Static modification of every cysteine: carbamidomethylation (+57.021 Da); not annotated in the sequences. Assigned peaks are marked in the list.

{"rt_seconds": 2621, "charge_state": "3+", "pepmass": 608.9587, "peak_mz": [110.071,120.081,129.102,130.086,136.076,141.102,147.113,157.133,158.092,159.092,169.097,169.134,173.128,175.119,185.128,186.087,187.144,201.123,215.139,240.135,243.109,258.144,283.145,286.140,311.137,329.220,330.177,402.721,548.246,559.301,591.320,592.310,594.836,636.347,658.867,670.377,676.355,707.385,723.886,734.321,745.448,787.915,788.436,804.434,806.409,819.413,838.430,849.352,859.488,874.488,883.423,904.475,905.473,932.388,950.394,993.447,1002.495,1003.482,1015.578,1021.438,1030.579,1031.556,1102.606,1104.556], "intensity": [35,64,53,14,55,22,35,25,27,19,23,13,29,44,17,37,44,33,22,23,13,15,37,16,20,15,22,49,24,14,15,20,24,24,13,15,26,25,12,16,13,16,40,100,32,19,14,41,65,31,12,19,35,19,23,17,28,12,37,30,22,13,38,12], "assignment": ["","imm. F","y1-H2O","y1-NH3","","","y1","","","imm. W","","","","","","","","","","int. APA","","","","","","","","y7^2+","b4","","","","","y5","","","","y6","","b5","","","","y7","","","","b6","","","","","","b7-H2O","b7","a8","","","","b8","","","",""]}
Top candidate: RDEFWDTAPAFEGRK
Estimated confidence: 0.99
Monoisotopic mass: 1823.8591 Da
Mass error: -2.6 ppm
Explained intensity: 33%
Bonds covered: 8 of 14
Observed mass: 1823.854 Da
Order not fixed by the main ion series: R1-F4, F11-R14
Probably co-isolated: ISGVATDIQALK [z=2] - b2 201.123, b3 258.144, y8 859.488, y10 1015.578, y11 1102.606

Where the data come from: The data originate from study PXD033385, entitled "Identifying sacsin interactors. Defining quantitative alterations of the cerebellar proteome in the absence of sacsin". Organisms in this study: Homo sapiens and Mus musculus. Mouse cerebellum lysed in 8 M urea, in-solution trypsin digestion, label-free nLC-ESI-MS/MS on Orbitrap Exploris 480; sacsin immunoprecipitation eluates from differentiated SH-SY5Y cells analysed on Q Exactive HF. The protein sample was treated with trypsin for digestion. Ion dissociation was performed by HCD.